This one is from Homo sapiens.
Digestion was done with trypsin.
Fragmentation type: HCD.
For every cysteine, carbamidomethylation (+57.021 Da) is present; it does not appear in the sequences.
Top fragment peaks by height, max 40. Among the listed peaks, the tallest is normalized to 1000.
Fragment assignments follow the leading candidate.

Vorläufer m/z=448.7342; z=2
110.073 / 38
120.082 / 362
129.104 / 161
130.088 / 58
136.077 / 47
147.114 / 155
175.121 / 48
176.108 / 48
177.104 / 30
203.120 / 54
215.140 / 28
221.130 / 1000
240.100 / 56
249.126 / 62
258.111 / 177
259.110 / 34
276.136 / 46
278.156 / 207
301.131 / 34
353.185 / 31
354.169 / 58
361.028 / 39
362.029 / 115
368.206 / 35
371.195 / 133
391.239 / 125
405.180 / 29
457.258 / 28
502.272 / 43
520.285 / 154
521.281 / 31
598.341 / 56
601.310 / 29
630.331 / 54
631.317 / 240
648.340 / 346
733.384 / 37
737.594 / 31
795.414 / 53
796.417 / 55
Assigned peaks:
| m/z | ion |
|---|---|
| 120.082 | F immonium |
| 129.104 | y1-H2O |
| 130.088 | y1-NH3 |
| 147.114 | y1 |
| 221.130 | a2 |
| 240.100 | int. QE-H2O |
| 249.126 | b2 |
| 258.111 | int. QE |
| 276.136 | int. FQ |
| 278.156 | y2 |
| 353.185 | int. QEI-H2O |
| 371.195 | int. QEI |
| 391.239 | y3 |
| 405.180 | int. FQE |
| 502.272 | y4-H2O |
| 520.285 | y4 |
| 601.310 | b5-H2O |
| 630.331 | y5-H2O |
| 631.317 | y5-NH3 |
| 648.340 | y5 |
| 795.414 | y6 |
Possible identities: {"TFQEIMK": "99%"}
Mods: none
Mass error: +7.3 ppm
Cleavages seen: 6 of 6
Protein match: Retinoblastoma-like protein 1 (RBL1, P28749)
Location: 860-866
Protein's organism: Homo sapiens
Neutral mass: 895.454 Da